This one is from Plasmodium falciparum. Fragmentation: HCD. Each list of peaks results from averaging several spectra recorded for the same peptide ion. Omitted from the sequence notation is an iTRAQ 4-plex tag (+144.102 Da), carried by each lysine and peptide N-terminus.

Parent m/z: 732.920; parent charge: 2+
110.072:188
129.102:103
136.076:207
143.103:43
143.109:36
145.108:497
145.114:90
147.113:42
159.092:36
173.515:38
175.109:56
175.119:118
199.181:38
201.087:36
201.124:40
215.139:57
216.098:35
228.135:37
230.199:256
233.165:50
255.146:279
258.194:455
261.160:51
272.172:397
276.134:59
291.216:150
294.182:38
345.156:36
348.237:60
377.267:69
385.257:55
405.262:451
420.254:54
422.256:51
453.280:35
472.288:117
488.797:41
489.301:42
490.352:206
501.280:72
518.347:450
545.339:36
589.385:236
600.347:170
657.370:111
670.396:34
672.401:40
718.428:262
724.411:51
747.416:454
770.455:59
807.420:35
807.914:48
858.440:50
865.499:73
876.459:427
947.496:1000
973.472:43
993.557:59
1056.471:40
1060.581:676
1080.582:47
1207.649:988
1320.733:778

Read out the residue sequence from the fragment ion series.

Given a precursor m/z of 732.920 and a charge of 2+, the neutral mass equals 1463.825 Da.

y series, reading in from the C-terminus, initial value water plus a proton (19.018):
y1 175.119: +156.101 = R
y2 272.172: +97.053 = P
y3 385.257: +113.085 = L/I
y4 472.288: +87.031 = S
y5 600.347: +128.059 = Q
y6 747.416: +147.069 = F
y7 876.459: +129.043 = E
y8 947.496: +71.037 = A
y9 1060.581: +113.085 = L/I
y10 1207.649: +147.068 = F
From the last y ion to the intact peptide (MH+): 257.18 = L/I with the terminal +144.10

b series (read from the N-terminus; start 1.007, a proton):
b1 258.194: +257.187 = L/I with the terminal +144.10
b2 405.262: +147.068 = F
b3 518.347: +113.085 = L/I
b4 589.385: +71.038 = A
b5 718.428: +129.043 = E
b6 865.499: +147.071 = F
b7 993.557: +128.058 = Q
b8 1080.582: +87.025 = S
(MH+ - H2O) less the final b ion: 366.24 = residues not identified by this step

The match is LFLAEFQSIPR (calculated mass 1463.826 Da). The steps do not tell L from I, so the letters chosen there are not shown by the ladders.

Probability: 0.99
Annotated peaks:
| m/z | ion |
|---|---|
| 175.119 | y1 |
| 272.172 | y2 |
| 385.257 | y3 |
| 472.288 | y4 |
| 600.347 | y5 |
| 747.416 | y6 |
| 876.459 | y7 |
| 947.496 | y8 |
| 1060.581 | y9 |
| 1207.649 | y10 |
| 258.194 | b1 |
| 405.262 | b2 |
| 518.347 | b3 |
| 589.385 | b4 |
| 718.428 | b5 |
| 865.499 | b6 |
| 993.557 | b7 |
| 1080.582 | b8 |
| 255.146 | y2-NH3 |
| 230.199 | a1 |
| 377.267 | a2 |
| 490.352 | a3 |
| 724.411 | prec-NH3²⁺ |
| 201.087 | int(AE) |
| 201.124 | int(SI) |
| 216.098 | int(QS) |
| 233.165 | int(FL-CO) |
| 261.160 | int(FL) |
| 276.134 | int(FQ) |
| 145.108 | whole tag |